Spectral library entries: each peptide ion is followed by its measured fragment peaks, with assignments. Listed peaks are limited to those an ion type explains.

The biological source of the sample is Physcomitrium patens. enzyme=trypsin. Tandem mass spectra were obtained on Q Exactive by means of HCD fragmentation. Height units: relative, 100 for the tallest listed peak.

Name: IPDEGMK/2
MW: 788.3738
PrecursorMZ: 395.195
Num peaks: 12
104.053 15 immonium M
129.102 43 y_1-H2O
130.086 14 y_1-NH3
147.113 27 y_1
278.154 12 y_2
302.098 12 int(DEG)
335.175 15 y_3
338.652 100 y_6++
399.150 14 int(PDEG)
464.215 26 y_4
579.245 26 y_5
676.297 97 y_6
How sure: almost certain, 99%

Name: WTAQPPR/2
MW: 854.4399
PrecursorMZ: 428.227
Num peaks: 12
101.071 14 immonium Q
159.091 100 immonium W
175.121 50 y_1
260.139 13 a_2
270.124 14 b_2-H2O
272.173 10 y_2
352.200 29 y_3-NH3
369.224 71 y_3
470.202 9 b_4-NH3
497.282 19 y_4
568.321 80 y_5
669.368 48 y_6
How sure: almost certain, 99%

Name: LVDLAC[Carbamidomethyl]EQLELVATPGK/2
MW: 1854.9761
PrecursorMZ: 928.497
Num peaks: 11
185.164 29 a_2
204.135 15 y_2
213.160 18 b_2
229.118 19 int(DL)
301.187 100 y_3
328.187 73 b_3
399.225 11 y_8-NH3++
402.234 23 y_4
473.274 19 y_5
572.341 19 y_6
814.460 27 y_8
How sure: almost certain, 98%

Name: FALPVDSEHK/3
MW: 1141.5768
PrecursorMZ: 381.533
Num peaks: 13
110.072 13 immonium H
120.081 100 immonium F
129.103 8 y_1-H2O
147.113 9 y_1
191.118 11 a_2
219.114 10 b_2
266.160 6 y_2-H2O
284.170 8 y_2
332.199 8 b_3
406.200 24 y_7++
615.268 14 y_5
714.339 6 y_6
811.397 12 y_7
How sure: almost certain, 99%